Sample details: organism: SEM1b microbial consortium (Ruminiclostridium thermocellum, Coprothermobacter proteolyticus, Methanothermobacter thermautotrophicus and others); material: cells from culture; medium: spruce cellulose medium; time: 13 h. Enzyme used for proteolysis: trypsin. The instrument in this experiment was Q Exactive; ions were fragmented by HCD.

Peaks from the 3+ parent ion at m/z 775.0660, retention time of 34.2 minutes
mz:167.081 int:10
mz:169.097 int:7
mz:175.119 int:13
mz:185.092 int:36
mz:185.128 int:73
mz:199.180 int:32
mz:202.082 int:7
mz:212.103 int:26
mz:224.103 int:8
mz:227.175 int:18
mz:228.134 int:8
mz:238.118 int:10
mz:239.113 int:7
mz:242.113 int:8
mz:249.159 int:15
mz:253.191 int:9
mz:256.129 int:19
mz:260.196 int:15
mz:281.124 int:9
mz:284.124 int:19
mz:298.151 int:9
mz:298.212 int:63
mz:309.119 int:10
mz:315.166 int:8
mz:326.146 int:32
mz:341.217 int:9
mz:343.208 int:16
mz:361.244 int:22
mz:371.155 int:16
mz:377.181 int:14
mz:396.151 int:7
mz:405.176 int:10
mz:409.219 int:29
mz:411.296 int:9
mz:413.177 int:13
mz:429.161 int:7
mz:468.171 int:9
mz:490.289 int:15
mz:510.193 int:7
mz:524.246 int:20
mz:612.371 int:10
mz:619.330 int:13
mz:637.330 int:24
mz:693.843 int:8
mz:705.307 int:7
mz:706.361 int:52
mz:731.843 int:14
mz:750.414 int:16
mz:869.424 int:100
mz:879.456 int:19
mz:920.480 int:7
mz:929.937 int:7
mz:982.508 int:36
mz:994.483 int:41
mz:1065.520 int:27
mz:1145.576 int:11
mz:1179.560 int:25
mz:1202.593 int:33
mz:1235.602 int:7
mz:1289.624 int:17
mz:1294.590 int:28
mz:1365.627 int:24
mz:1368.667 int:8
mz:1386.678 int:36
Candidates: {"AIIINSPNNPSGYIYSEETLK": 0.99}
Mods: none; Explained intensity: 61%; Bonds covered: 15 of 20; Organism: Acetivibrio thermocellus; Neutral mass: 2322.176 Da
Explained peaks: 167.081 = int. SP-H2O, 185.092 = int. SP, 185.128 = b2+, 199.180 = int. II-CO, 202.082 = int. NS, 212.103 = int. PN, 224.103 = int. PSG-H2O, 227.175 = int. II, 228.134 = int. IN, 242.113 = int. PSG, 260.196 = y2+, 298.212 = b3+, 315.166 = int. INS, 326.146 = int. PNN, 341.217 = int. IIN, 361.244 = y3+, 405.176 = int. PSGY, 411.296 = b4+, 413.177 = int. NSPN, 490.289 = y4+, 612.371 = b6+, 619.330 = y5+, 693.843 = y12++, 706.361 = y6+, 869.424 = y7+, 920.480 = b9-NH3+, 982.508 = y8+, 1145.576 = y9+, 1202.593 = y10+, 1289.624 = y11+, 1368.667 = y12-H2O+, 1386.678 = y12+